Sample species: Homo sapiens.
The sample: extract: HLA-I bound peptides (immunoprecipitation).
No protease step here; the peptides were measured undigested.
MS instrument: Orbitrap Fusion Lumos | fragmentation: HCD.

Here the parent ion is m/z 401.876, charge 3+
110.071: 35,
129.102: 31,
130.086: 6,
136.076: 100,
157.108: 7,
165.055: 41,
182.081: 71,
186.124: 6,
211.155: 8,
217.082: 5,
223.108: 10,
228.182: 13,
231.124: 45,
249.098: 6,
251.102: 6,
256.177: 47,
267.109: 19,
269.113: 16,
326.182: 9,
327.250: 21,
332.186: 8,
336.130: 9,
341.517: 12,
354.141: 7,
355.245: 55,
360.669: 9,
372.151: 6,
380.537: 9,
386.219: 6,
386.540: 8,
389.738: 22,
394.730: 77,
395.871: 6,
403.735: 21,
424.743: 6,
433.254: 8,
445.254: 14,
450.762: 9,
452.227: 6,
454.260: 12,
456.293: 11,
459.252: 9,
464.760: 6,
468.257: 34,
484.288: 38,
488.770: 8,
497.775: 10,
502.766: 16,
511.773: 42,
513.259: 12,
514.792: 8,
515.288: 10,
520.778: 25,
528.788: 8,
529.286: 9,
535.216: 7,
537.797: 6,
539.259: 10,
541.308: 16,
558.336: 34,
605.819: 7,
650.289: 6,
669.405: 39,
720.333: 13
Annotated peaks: y1 (182.081), y2 (269.113), y4 (535.216), y6 (720.333), y6^2+ (360.669), b2 (256.177), b3 (355.245), b4 (484.288), b5 (541.308), b6 (669.405), b7^2+ (403.735), b8^2+ (468.257), b9^2+ (511.773), y2-H2O (251.102), b7-H2O^2+ (394.730), b8-H2O^2+ (459.252), b9-H2O^2+ (502.766), a2 (228.182), a3 (327.250), a4 (456.293), prec-H2O^3+ (395.871), internal GK (186.124), internal ES (217.082), internal HE-H2O (249.098), internal HE (267.109), internal HES-H2O (336.130), internal HES (354.141), internal EGKH (452.227), imm. H (110.071), imm. Y (136.076)
Best match: RVVEGKHESY, very high, 99%
Mods: none
Backbone bonds with an ion: 8 of 9
From protein: Cytohesin-4 (CYTH4, Q9UIA0)
Taxon: Homo sapiens
Measured neutral mass: 1202.606 Da
Order not shown by the fragments: R1-V2